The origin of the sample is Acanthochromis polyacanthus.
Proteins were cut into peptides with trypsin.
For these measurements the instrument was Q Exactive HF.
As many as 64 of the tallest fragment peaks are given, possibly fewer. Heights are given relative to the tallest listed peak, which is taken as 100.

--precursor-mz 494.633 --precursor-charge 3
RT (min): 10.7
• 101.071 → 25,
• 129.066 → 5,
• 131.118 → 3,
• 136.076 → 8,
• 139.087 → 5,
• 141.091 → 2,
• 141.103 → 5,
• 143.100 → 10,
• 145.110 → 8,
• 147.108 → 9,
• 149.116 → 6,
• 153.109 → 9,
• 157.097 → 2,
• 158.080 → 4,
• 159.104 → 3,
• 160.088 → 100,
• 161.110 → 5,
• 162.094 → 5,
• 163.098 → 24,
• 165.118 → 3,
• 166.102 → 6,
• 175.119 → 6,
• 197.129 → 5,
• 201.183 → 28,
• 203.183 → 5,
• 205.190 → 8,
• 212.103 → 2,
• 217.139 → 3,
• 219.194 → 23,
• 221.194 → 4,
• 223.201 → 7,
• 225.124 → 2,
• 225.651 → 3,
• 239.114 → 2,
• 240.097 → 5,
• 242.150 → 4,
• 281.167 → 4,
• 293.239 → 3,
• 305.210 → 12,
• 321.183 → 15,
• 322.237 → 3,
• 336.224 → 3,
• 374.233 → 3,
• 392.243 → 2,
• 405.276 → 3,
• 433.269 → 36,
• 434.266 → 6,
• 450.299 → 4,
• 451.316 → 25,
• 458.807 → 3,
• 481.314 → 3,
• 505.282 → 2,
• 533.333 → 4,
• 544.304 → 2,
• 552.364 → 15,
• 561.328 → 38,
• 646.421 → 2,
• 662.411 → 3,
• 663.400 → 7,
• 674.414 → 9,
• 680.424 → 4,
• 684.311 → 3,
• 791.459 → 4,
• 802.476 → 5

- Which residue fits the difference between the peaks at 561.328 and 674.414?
  Peak-to-peak difference 113.086; matches leucine or isoleucine (L/I), residue mass 113.084.

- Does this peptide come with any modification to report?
  Yes, it is modified: an iTRAQ 8-plex tag on the N-terminus and an iTRAQ 8-plex tag on K7.

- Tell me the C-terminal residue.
  Lysine (K).

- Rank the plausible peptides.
  (+304.21)-QQLQQTK(+304.21) (0.99)

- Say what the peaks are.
  451.316 is y(1) | 552.364 is y(2) | 680.424 is y(3) | 433.269 is b(1) | 561.328 is b(2) | 674.414 is b(3) | 802.476 is b(4) | 662.411 is y(3)-H2O | 663.400 is y(3)-NH3 | 791.459 is y(4)-NH3 | 544.304 is b(2)-NH3 | 405.276 is a(1) | 533.333 is a(2) | 646.421 is a(3) | 101.071 is imm Q | 305.210 is tag ion

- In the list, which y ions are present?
  y1, y2 and y3.

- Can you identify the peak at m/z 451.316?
  At m/z 451.316: y(1), corresponding to the last residue (K), charge 1+.

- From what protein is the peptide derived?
  Calcium dependent secretion activator (A0A3Q1GJW7), residues 115 to 121; it is shared, with other genes numbering 4.

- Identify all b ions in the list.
  b1, b2, b3 and b4.